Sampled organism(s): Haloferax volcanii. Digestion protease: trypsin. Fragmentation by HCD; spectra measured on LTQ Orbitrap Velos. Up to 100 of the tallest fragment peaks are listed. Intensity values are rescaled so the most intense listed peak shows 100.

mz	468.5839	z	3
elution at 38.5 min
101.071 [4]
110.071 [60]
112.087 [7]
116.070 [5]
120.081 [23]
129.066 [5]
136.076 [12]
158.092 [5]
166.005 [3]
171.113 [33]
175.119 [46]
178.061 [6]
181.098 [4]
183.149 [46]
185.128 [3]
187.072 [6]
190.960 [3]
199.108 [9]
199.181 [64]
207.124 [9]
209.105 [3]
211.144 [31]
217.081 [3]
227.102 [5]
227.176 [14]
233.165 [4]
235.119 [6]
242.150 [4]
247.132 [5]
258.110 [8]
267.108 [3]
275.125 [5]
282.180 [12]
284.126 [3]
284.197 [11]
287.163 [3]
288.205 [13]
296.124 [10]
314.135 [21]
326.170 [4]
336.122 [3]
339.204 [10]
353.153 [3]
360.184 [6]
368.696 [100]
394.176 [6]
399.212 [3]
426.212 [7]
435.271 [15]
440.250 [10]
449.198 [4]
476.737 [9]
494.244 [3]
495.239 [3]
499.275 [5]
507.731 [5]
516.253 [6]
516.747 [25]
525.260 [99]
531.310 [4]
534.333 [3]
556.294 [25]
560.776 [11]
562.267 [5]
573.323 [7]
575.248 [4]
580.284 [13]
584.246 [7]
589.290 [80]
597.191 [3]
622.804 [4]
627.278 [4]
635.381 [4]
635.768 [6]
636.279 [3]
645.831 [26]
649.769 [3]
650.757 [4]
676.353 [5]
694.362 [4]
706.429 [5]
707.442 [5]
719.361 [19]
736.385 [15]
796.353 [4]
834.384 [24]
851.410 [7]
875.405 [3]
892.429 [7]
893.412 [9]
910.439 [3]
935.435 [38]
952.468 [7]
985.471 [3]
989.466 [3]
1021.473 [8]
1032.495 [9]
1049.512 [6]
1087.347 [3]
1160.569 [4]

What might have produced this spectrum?
ILGAPTDYGANRR - near certain, 99%

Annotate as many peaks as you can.
368.70 y6²⁺
525.26 y9²⁺
589.29 y11²⁺
199.18 a2
175.12 y1
935.44 y8-NH3
171.11 int(LG)
645.83 y12²⁺
556.29 y5-NH3
516.75 y9-NH3²⁺
834.38 y7-NH3
314.14 int(PTD)
719.36 y6-NH3
736.39 y6
227.18 b2
580.28 y11-H2O²⁺
136.08 Imm-Y
284.20 b3
560.78 y10²⁺
339.20 int(LGAP)
296.12 int(PTD-H2O)
1032.50 y9-NH3
476.74 y8²⁺
199.11 int(PT)
952.47 y8
112.09 Imm-R-NH3
573.32 y5
851.41 y7
426.21 y7²⁺
1049.51 y9
360.18 y6-NH3²⁺
516.25 y9-H2O²⁺
499.28 y4-NH3
129.07 int(GA)
158.09 y1-NH3
181.10 int(PT-H2O)
242.15 int(LGA)
101.07 int(GA-CO)
217.08 int(TD)
399.21 int(GANR)
287.16 y5²⁺
336.12 int(DYG)

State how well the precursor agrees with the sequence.
-1.3 ppm, based on a calculated m/z of 468.5845.

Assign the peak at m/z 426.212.
m/z 426.212: y7²⁺, the last 7 residues (DYGANRR), charge 2+.

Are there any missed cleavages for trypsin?
Number missed: 1, directly after R12.

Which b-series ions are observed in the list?
b2 and b3.